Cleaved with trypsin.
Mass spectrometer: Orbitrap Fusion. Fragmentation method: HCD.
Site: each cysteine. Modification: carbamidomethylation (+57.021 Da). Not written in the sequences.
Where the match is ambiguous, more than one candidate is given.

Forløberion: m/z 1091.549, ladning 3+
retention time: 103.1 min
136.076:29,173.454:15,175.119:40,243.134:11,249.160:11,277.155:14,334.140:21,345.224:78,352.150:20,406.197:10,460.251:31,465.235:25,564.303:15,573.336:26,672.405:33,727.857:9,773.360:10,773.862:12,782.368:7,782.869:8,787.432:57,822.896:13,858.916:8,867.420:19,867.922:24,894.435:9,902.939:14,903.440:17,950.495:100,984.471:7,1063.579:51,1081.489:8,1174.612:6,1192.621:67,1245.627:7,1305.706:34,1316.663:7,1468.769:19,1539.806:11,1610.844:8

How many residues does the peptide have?
29 residues long.

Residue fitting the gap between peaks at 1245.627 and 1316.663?
The residue mass of alanine (A) is 71.037, which matches the gap of 71.036.

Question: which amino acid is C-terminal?
Arginine (R)

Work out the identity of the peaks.
175.119 y1 +R | 345.224 y3 +GI | 460.251 y4 +D | 573.336 y5 +I | 672.405 y6 +V | 787.432 y7 +D | 950.495 y8 +Y | 1063.579 y9 +L | 1192.621 y10 +E | 1305.706 y11 +L | 1468.769 y12 +Y | 1539.806 y13 +A | 1610.844 y14 +A | 352.150 b3 +STY | 465.235 b4 +L | 564.303 b5 +V | 1245.627 b11 | 1316.663 b12 +A | 782.368 b14++ +CS | 867.420 b16++ +VA | 902.939 b17++ +A | 984.471 b18++ +Y | 1174.612 y10-H2O | 334.140 b3-H2O | 773.360 b14-H2O++ | 822.896 b15-H2O++ | 243.134 int(LE) | 249.160 int(YL-CO) | 277.155 int(YL) | 406.197 int(YLE) | 136.076 imm(Y) | 773.862 b14-H2O++ isotope | 782.869 b14++ isotope | 867.922 b16++ isotope | 903.440 b17++ isotope

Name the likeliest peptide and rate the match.
- STYLVSNPHFVACSVAAYLELYDVIDGIR [99%]